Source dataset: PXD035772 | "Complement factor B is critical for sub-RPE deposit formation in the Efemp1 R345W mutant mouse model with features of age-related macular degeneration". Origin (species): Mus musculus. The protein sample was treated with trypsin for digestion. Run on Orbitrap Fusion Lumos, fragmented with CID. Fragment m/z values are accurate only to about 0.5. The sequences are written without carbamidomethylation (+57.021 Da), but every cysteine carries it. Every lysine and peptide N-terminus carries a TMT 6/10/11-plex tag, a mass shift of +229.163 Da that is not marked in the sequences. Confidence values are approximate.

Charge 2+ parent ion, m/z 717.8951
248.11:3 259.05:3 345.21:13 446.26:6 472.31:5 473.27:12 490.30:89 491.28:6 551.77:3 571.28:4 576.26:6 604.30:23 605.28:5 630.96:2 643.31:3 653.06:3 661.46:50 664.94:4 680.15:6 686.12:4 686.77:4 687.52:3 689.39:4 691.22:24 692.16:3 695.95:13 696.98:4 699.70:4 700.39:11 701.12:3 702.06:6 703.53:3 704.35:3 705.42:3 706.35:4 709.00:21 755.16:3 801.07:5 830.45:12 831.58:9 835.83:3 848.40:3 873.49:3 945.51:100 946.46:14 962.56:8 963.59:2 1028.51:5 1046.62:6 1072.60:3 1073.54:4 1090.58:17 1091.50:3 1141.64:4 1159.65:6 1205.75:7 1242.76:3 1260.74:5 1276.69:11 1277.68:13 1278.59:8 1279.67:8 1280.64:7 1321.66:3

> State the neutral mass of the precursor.
Taking the proton mass 1.00728 off the m/z and then multiplying by 2 gives 1433.776 Da.

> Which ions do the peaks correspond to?
345.21 (b1) | 472.31 (y4-H2O) | 473.27 (b2) | 490.30 (y4) | 491.28 (y4 isotope) | 576.26 (a3) | 604.30 (b3) | 689.39 (a4) | 700.39 (b4-NH3) | 709.00 (precursor-H2O++) | 830.45 (b5) | 945.51 (b6) | 946.46 (b6 isotope) | 962.56 (y8) | 963.59 (y8 isotope) | 1028.51 (b7-H2O) | 1046.62 (b7) | 1072.60 (y9-H2O) | 1073.54 (y9-NH3) | 1090.58 (y9) | 1091.50 (y9 isotope) | 1141.64 (b8-H2O) | 1159.65 (b8) | 1242.76 (b9-H2O) | 1260.74 (b9)

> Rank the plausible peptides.
DQMLLDTLTR (confidence 99%)

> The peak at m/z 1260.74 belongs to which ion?
Assignment for m/z 1260.74: b9, i.e. the first 9 residues (DQMLLDTLT), charge 1+.

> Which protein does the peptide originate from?
Guanylyl cyclase-activating protein 1 (Guca1a, P43081), residues 163 to 172.

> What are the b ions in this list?
b1, b2, b3, b5, b6, b7, b8 and b9.